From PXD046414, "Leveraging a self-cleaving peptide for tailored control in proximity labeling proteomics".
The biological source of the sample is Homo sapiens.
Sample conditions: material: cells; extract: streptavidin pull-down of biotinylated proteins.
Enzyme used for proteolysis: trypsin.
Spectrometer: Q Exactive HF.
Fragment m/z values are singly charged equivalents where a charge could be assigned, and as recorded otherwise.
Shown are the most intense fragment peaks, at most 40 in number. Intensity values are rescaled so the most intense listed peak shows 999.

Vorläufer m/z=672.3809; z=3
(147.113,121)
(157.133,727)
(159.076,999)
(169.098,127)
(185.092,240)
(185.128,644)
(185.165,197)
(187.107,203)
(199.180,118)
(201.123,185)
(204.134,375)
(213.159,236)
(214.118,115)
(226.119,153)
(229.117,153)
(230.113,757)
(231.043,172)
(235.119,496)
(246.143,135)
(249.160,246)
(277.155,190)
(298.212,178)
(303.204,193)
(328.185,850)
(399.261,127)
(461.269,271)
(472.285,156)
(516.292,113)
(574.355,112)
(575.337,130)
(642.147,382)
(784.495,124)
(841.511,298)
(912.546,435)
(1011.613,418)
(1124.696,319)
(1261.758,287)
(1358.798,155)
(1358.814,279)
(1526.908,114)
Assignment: SAAATSPAPHLVAGPLLGTVGK, 0.99
PTMs: none
Elemental formula: C90H151N25O27
Matched intensity: 62%
Bond coverage: 15 of 21
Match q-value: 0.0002
Source protein: Protein capicua homolog (CIC, Q96RK0)
Order not fixed by the main ion series: S1-A2, A4-S6, P7-A8, P15-L16, G18-T19
Marked peaks: y(1) at 147.113; y(2) at 204.134; y(3) at 303.204; y(5) at 461.269; y(6) at 574.355; y(8) at 784.495; y(9) at 841.511; y(10) at 912.546; y(11) at 1011.613; y(12) at 1124.696; y(13) at 1261.758; y(14) at 1358.814; y(16) at 1526.908; b(2) at 159.076; b(3) at 230.113; y(2)-NH3 at 187.107; int. PA at 169.098; int. SP at 185.092; int. LV-CO at 185.165; int. TV at 201.123; int. LV at 213.159; int. AAA at 214.118; int. AGP at 226.119; int. PH at 235.119; int. PAPHL at 516.292